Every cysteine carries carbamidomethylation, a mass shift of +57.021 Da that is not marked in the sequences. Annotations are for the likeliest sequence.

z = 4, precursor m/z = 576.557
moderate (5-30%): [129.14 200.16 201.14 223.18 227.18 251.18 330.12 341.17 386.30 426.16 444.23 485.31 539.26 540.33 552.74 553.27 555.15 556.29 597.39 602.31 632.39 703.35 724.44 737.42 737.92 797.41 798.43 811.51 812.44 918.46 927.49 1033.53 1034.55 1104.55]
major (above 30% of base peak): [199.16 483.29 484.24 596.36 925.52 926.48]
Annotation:
| m/z | ion |
|---|---|
| 632.39 | y5 |
| 703.35 | y6 |
| 918.46 | y9 |
| 1033.53 | y10 |
| 1104.55 | y11 |
| 552.74 | y11^2+ |
| 602.31 | y12^2+ |
| 201.14 | b2 |
| 556.29 | b5 |
| 539.26 | b5-17 or y16-18^3+ |
Proposed peptide: ISINKDNTTIVADGGTAEEVKK - probable, 90%
Calculated monoisotopic mass: 2302.2016 Da | Intensity explained: 17% | Source protein: Chaperonin GroEL 1 (groEL1, Q119S1) | Position in protein: 321-342

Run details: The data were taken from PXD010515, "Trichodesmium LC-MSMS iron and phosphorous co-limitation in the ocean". Origin (species): Trichodesmium erythraeum IMS101. Conditions of this sample: strain: IMS101. Digestion: trypsin. Note that the instrument was Orbitrap Fusion. Low-resolution MS/MS; allow 0.5 m/z on fragment masses.